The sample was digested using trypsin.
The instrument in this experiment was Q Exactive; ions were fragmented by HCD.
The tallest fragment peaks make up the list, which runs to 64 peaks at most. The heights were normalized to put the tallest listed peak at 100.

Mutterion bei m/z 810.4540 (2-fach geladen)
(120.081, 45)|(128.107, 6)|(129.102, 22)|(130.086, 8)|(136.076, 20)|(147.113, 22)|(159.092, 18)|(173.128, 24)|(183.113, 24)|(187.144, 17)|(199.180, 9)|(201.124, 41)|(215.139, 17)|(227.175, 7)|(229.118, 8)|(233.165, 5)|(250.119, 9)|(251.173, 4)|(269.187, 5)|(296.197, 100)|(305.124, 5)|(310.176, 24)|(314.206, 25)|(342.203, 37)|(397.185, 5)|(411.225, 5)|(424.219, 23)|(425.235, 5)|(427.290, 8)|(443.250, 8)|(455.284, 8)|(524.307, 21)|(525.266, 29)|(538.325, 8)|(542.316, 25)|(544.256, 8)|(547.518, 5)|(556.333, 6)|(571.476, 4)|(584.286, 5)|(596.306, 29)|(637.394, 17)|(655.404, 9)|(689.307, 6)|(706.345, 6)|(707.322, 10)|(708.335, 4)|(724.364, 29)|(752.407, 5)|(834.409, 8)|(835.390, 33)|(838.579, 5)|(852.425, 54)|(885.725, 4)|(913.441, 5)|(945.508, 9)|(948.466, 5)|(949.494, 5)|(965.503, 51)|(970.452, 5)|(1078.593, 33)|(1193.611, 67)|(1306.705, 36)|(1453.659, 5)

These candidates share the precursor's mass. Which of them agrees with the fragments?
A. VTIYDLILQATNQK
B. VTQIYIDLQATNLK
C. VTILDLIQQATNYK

The peptide is VTILDLIQQATNYK (C). The b and y ions that match come to 4 for A, 2 for B and 16 for C.

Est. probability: 0.99
Fragment assignments: 296.20 -> b3-H2O; 1193.61 -> y10; 852.43 -> y7; 965.50 -> y8; 201.12 -> b2; 342.20 -> internal-ILD; 1306.71 -> y11; 835.39 -> y7-NH3; 1078.59 -> y9; 724.36 -> y6; 596.31 -> y5; 525.27 -> y4; 542.32 -> b5; 314.21 -> b3; 173.13 -> a2; 310.18 -> y2; 183.11 -> b2-H2O; 424.22 -> y3; 129.10 -> y1-H2O; 147.11 -> y1; 524.31 -> b5-H2O; 136.08 -> imm. Y; 637.39 -> b6-H2O; 215.14 -> internal-TI; 187.14 -> internal-TI-CO; 199.18 -> internal-IL-CO; 655.40 -> b6; 229.12 -> internal-LD; 130.09 -> y1-NH3; 834.41 -> y7-H2O; 443.25 -> internal-TILD; 427.29 -> b4; 455.28 -> internal-ILDL; 227.18 -> internal-IL; 706.35 -> y6-H2O; 752.41 -> y13-NH3++; 948.47 -> y8-NH3